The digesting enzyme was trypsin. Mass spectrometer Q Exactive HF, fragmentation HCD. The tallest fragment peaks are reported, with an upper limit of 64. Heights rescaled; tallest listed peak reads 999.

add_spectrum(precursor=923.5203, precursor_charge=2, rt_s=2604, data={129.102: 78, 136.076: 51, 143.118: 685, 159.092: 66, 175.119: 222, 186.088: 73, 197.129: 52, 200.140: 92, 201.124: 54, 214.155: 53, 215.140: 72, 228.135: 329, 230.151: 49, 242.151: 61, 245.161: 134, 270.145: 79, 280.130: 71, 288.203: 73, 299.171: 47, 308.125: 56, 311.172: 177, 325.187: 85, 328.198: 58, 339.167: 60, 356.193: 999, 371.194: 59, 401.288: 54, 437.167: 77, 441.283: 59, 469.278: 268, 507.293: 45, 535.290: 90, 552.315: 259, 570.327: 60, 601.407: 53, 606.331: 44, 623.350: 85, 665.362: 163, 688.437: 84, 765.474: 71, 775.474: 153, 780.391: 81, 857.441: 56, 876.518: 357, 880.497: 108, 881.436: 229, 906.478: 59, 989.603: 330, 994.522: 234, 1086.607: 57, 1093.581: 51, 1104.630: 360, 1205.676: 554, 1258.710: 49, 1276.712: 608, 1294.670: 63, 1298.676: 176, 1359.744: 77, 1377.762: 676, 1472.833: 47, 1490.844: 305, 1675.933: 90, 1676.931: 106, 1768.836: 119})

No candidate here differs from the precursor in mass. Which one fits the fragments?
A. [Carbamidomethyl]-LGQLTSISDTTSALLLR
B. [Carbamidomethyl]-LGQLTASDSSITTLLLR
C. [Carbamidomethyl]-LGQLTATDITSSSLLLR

C, [Carbamidomethyl]-LGQLTATDITSSSLLLR.

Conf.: fairly high
Annotated peaks: 143.118 (a1); 175.119 (y1); 186.088 (int GQ); 197.129 (int LT-18); 200.140 (a2); 201.124 (int SL); 214.155 (int QL-28); 215.140 (int LT); 228.135 (b2); 242.151 (int QL); 288.203 (y2); 299.171 (int GQL); 328.198 (a3); 339.167 (b3-17); 356.193 (b3); 401.288 (y3); 441.283 (a4); 469.278 (b4); 552.315 (b5-18); 570.327 (b5); 601.407 (y5); 623.350 (b6-18); 688.437 (y6); 775.474 (y7); 857.441 (b8); 876.518 (y8); 989.603 (y9); 1104.630 (y10); 1205.676 (y11); 1258.710 (y12-18); 1276.712 (y12); 1359.744 (y13-18); 1377.762 (y13); 1472.833 (y14-18); 1490.844 (y14); 1675.933 (y16); 1676.931 (y16 M+1)